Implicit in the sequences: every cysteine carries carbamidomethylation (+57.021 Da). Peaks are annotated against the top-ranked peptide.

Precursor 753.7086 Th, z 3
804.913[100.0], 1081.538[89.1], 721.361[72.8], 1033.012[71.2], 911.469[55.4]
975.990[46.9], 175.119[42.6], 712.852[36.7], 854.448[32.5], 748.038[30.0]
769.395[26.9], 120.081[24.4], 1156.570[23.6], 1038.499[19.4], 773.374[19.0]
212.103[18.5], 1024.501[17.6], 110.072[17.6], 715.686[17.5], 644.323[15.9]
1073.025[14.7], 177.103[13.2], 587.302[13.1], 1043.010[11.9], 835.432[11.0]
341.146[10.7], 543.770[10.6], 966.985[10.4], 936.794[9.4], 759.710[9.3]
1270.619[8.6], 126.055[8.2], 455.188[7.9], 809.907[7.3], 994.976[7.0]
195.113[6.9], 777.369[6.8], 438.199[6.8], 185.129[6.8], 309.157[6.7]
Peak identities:
ion	m/z
imm H	110.072
imm F	120.081
y1	175.119
b2-18	177.103
internal AI	185.129
b2	195.113
internal PN	212.103
b3	309.157
internal PNE	341.146
b4	438.199
internal PNEN	455.188
b10^2+	543.770
y8^2+	587.302
y9^2+	644.323
y10^2+	712.852
y17^3+	721.361
precursor-17^3+	748.038
y11^2+	769.395
y5	773.374
y12^2+	804.913
b8	835.432
y13^2+	854.448
y14^2+	911.469
y15-18^2+	966.985
y15^2+	975.990
y16-17^2+	1024.501
y16^2+	1033.012
b17^2+	1043.010
y17-17^2+	1073.025
y17^2+	1081.538
y8-17	1156.570
y9-17	1270.619
Call: PPNENVAIHNPFRPWWER, probability 0.90
PTMs: none
Chemical formula: C105H147N31O26
Calculated monoisotopic mass: 2258.1134 Da
Precursor mass error: -4.1 ppm
Intensity explained: 91%
Cleavages seen: 12 of 17
Measured neutral mass: 2258.104 Da
Residues whose order the peaks leave open: P11-R13, P14-E17

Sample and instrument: organism=Homo sapiens. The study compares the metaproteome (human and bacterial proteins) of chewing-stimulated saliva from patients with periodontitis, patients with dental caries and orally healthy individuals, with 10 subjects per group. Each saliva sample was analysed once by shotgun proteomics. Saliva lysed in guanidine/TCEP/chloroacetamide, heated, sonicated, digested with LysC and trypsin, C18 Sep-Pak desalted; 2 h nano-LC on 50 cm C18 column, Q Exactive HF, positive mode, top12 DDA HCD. Conditions of this sample: material: stimulated saliva; extract: LysC and trypsin digest; method: nano-LC C18 reversed phase, Q Exactive HF, top12 DDA HCD. Tandem mass spectra were obtained by HCD.